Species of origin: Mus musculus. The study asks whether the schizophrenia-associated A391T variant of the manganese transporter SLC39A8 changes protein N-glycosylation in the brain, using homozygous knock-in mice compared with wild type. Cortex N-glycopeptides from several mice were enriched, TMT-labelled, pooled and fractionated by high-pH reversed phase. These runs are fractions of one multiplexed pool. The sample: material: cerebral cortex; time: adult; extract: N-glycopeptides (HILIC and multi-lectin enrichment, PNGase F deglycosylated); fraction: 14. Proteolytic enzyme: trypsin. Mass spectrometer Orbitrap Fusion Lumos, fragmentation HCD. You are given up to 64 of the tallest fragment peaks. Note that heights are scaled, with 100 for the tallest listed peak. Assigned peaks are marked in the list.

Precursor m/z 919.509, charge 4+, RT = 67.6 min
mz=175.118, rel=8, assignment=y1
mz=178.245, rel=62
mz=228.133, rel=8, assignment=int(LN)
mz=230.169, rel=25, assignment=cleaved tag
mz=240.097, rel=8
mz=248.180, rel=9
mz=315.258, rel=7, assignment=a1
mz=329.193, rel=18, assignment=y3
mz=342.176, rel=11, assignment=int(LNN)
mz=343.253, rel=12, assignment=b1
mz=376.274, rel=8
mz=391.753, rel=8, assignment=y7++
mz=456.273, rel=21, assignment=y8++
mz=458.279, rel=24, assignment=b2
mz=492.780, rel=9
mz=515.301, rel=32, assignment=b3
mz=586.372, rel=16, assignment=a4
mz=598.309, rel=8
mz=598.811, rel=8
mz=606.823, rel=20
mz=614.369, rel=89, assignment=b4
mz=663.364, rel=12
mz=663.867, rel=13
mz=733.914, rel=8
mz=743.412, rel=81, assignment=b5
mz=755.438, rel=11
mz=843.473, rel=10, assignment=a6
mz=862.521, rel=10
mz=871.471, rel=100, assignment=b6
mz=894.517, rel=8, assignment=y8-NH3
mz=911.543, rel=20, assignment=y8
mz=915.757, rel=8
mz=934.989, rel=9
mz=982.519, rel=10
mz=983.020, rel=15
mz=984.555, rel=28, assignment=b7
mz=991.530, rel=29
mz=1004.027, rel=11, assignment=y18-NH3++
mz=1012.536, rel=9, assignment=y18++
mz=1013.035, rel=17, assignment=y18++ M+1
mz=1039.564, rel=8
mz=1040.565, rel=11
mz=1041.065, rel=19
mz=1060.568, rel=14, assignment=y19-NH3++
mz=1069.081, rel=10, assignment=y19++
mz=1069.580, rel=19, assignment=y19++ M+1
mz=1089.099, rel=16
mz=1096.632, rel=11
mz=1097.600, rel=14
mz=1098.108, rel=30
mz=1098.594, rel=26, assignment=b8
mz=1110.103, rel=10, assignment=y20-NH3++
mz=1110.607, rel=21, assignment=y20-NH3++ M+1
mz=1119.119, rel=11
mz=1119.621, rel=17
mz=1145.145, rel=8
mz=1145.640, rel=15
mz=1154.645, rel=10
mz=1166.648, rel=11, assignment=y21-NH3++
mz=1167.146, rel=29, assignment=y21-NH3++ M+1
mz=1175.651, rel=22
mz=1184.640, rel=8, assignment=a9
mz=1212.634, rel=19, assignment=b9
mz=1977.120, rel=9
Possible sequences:
1. [+229.1629]-IDGVEQLNNILVIGMTNRPDLIDEALLRPGR via the M+1 peak, probability 45%
2. [+229.1629]-IDGVEQLNNILVIGMTN[+0.9840]RPDLIDEALLRPGR, probability 35%
Precursor neutral mass: 3674.007 Da (M+1 peak)